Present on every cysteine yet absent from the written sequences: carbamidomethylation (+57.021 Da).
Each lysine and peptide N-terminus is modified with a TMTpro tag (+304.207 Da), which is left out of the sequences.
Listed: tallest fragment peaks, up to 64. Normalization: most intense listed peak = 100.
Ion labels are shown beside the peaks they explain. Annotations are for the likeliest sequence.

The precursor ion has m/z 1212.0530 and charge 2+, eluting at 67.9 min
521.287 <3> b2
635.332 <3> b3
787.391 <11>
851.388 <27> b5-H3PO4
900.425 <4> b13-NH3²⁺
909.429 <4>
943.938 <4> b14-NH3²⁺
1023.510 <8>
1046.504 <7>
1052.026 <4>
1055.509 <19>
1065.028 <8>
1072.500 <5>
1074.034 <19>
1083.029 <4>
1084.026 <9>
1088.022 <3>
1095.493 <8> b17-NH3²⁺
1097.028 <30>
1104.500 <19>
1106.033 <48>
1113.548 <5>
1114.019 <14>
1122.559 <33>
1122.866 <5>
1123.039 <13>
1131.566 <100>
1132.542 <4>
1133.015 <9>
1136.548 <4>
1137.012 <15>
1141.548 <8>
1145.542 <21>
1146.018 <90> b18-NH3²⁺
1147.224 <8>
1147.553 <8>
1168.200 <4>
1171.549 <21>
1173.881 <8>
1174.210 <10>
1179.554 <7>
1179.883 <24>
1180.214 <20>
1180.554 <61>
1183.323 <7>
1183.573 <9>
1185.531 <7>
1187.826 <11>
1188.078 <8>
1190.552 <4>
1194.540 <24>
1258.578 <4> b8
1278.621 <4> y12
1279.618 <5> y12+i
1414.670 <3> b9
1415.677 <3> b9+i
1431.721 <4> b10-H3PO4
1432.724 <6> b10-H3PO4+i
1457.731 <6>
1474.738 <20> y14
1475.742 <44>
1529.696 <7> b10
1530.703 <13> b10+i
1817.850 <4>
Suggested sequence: SENM(ox)S(ph)PVLRDSTVSSSETP, 0.90
Molecular formula: C89[13C]7H161N24[15N]2O42PS
Theoretical neutral mass: 2422.0896 Da
Bond coverage: 7 of 18
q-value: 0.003
Protein match: FAS-associated death domain protein (Fadd, Q61160)
Taxon: Mus musculus
Neutral mass: 2422.091 Da
Residues the ladder does not order: S1-E2, M4-S5, P6-V7, S11-P19

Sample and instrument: This sample is of Mus musculus origin. The study asks how the Parkinson's disease-linked LRRK2 G2019S variant, and a kinase-dead D1994A mutant, change LRRK2 substrate phosphorylation in mouse bone marrow-derived macrophages after lysosomal damage. Wild-type and mutant macrophages, untreated or treated with LLOMe, were compared by TMTpro 16-plex proteomics and phosphoproteomics with four replicates per condition. Proteolysis: trypsin. Spectra were recorded on Orbitrap Eclipse using CID fragmentation.